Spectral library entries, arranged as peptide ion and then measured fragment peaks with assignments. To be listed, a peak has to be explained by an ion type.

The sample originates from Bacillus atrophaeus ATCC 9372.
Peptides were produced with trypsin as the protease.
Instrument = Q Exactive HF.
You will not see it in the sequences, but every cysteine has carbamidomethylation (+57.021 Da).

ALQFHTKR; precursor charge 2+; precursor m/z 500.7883
84.045 = 0.19 Q-NH3 immonium
86.097 = 0.53 L/I immonium
101.071 = 1.00 Q immonium
157.134 = 0.91 a2
175.119 = 0.45 y1
185.128 = 0.31 b2
313.187 = 0.34 b3
399.719 = 0.36 y6-H2O++
400.215 = 0.79 y6-NH3++
404.260 = 0.44 y3
465.270 = 0.31 y7++
541.319 = 0.57 y4
688.389 = 0.58 y5
816.451 = 0.51 y6
Probability: 0.99

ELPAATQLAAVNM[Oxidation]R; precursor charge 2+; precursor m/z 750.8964
141.102 = 0.24 int. PA-CO
169.097 = 0.54 int. PA
175.118 = 0.22 y1
215.139 = 0.41 a2
240.134 = 0.60 int. PAA
243.133 = 0.14 b2
322.177 = 0.12 b3-H2O
341.181 = 0.24 int. PAAT
393.212 = 0.20 b4-H2O
436.197 = 0.43 y3
451.226 = 0.12 y8-NH3++
469.240 = 0.29 int. PAATQ
471.267 = 0.15 y4-CH4SO
482.260 = 0.17 b5
535.266 = 0.36 y4
542.299 = 0.23 y5-CH4SO
565.298 = 0.18 b6-H2O
582.326 = 0.21 int. PAATQL
597.833 = 0.36 y12-CH4SO++
606.303 = 0.49 y5
613.340 = 0.35 y6-CH4SO
620.824 = 0.26 y12-H2O++
629.831 = 0.80 y12++
677.342 = 1.00 y6
726.423 = 0.28 y7-CH4SO
790.429 = 0.72 y7
918.472 = 0.31 y8
1019.523 = 0.65 y9
1090.560 = 0.46 y10
1161.593 = 0.20 y11
1194.649 = 0.24 y12-CH4SO
1258.637 = 0.19 y12
Probability: 0.99

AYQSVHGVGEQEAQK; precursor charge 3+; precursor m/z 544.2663
129.102 = 0.19 y1-H2O
130.087 = 0.09 y1-NH3
136.076 = 1.00 Y immonium
147.113 = 0.13 y1
195.088 = 0.03 int. HG
207.113 = 0.88 a2
235.108 = 0.15 b2
257.162 = 0.05 y2-H2O
258.144 = 0.07 y2-NH3
275.171 = 0.05 y2
292.129 = 0.03 int. YQ
294.154 = 0.02 int. VHG
297.156 = 0.02 int. QSV-H2O
306.155 = 0.03 int. SVH-H2O
315.166 = 0.02 int. QSV
324.167 = 0.06 int. SVH
346.208 = 0.10 y3
452.223 = 0.02 int. QSVH
475.250 = 0.05 y4
533.249 = 0.03 y10-NH3++
541.764 = 0.23 y10++
586.286 = 0.03 y5-NH3
591.293 = 0.08 y11++
603.309 = 0.04 y5
634.815 = 0.15 y12++
689.838 = 0.21 y13-H2O++
690.333 = 0.45 y13-NH3++
698.848 = 0.10 y13++
771.365 = 0.03 y7-H2O
780.368 = 0.05 y14++
789.373 = 0.19 y7
888.436 = 0.05 y8
928.436 = 0.03 y9-NH3
945.466 = 0.29 y9
1082.525 = 0.10 y10
Probability: 0.99

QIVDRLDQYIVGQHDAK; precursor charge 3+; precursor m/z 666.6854
147.113 = 0.11 y1
214.155 = 0.38 a2
218.150 = 0.24 y2
224.139 = 0.10 b2-H2O
242.149 = 0.07 b2
253.092 = 0.16 int. HD
333.176 = 0.11 y3
377.697 = 0.11 y7++
411.725 = 0.18 b7-H2O++
470.233 = 0.22 y4
475.755 = 0.20 b8-H2O++
557.288 = 0.25 b9-H2O++
566.291 = 0.08 b9++
595.315 = 0.06 b5-NH3
613.825 = 0.06 b10-H2O++
655.314 = 0.86 y6
660.679 = 0.37 p-H2O+++
708.401 = 0.07 b6-NH3
754.386 = 1.00 y7
822.434 = 0.07 b7-H2O
823.438 = 0.24 b7-NH3
829.417 = 0.09 y14++
840.450 = 0.11 b7
867.465 = 0.29 y8
870.440 = 0.06 y15-NH3++
870.939 = 0.09 y15-NH3++ 13C
878.949 = 0.50 y15++
881.939 = 0.08 b15-H2O++
882.441 = 0.09 b15-NH3++
935.484 = 0.06 y16++
950.497 = 0.07 b8-H2O
951.488 = 0.62 b8-NH3
968.511 = 0.14 b8
1030.525 = 0.11 y9
1113.560 = 0.08 b9-H2O
1114.555 = 0.50 b9-NH3
1131.570 = 0.17 b9
1141.563 = 0.08 y10-NH3
1227.644 = 0.14 b10-NH3
Probability: 0.99